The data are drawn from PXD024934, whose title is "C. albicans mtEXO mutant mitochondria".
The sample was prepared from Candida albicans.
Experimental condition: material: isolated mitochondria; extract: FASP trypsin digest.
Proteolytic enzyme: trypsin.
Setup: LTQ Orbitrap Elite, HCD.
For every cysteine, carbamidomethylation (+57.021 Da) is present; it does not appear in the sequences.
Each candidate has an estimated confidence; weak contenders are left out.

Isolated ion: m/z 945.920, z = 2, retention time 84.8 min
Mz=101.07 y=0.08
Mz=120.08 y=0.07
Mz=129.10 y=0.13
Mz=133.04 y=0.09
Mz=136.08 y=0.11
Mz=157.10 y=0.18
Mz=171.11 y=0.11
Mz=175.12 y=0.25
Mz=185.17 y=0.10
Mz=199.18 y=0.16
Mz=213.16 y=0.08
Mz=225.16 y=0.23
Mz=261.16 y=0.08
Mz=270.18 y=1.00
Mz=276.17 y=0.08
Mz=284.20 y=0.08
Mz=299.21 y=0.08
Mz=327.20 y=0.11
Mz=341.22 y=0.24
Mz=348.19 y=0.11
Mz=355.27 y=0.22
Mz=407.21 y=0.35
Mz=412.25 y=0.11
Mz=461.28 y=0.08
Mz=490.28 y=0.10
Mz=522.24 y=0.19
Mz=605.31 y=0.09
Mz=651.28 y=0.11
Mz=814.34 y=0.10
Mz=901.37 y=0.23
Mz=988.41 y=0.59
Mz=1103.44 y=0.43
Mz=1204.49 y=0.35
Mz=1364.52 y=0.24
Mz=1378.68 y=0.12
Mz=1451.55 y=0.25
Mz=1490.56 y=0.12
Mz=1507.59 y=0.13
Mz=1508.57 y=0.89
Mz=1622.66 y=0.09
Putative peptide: VGLIGSCTN(deam)SSYEDMTR
Match probability: 99%
PTMs: deamidation on N9; Elemental formula: C76H123N21O31S2; Bonds covered: 15 of 16; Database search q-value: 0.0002; Protein's organism: Candida albicans; Precursor neutral mass: 1889.825 Da; Order not shown by the fragments: V1-G2
Identified fragments: y1 at 175.12, y2 at 276.17, y3 at 407.21, y4 at 522.24, y5 at 651.28, y6 at 814.34, y7 at 901.37, y8 at 988.41, y9 at 1103.44, y10 at 1204.49, y11 at 1364.52, y12 at 1451.55, y13 at 1508.57, b2 at 157.10, b3 at 270.18, y13-H2O at 1490.56, a2 at 129.10, GL internal at 171.11, GLI internal at 284.20, GLIG internal at 341.22, immonium C(cam) at 133.04, immonium Y at 136.08